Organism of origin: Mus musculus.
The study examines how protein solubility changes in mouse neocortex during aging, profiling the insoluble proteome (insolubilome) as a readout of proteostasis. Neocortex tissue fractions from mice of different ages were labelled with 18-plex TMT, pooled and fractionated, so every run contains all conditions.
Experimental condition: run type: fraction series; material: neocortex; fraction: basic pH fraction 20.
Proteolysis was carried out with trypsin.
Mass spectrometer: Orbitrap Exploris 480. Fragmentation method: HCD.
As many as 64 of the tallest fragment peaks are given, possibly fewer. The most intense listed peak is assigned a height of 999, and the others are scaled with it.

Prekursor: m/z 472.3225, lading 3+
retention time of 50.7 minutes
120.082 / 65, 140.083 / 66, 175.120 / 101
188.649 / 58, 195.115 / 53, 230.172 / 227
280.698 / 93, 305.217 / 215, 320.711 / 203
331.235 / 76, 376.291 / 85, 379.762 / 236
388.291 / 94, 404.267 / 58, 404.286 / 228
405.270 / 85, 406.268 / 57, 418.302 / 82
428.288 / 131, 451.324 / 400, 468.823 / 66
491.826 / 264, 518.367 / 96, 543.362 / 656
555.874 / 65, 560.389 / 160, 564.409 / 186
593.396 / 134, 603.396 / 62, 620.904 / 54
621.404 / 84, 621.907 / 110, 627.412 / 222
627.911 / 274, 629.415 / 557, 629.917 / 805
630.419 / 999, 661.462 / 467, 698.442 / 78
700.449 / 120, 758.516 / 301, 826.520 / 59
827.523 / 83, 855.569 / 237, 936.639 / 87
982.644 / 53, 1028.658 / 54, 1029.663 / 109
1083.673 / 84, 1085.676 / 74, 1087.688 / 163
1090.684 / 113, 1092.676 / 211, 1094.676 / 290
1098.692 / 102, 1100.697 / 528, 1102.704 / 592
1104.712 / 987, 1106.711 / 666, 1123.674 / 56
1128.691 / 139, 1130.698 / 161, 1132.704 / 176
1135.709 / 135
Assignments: 451.32 y1; 564.41 y2; 661.46 y3; 331.24 y3²⁺; 758.52 y4; 379.76 y4²⁺; 855.57 y5; 428.29 y5²⁺; 404.29 b1; 560.39 b2; 280.70 b2²⁺; 543.36 b2-NH3; 320.71 b3-NH3²⁺; 376.29 a1; 305.22 tag ion
Candidate sequences:
1) (tmtpro)-VRPPPLK(tmtpro) (0.99)
Elemental formula: C54[13C]14H117N13[15N]4O14 | Monoisotopic mass: 1413.9317 Da | Mass error: +9.9 ppm | Explained intensity: 27% | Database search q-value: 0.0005 | Organism: Mus musculus | Order taken from the database: none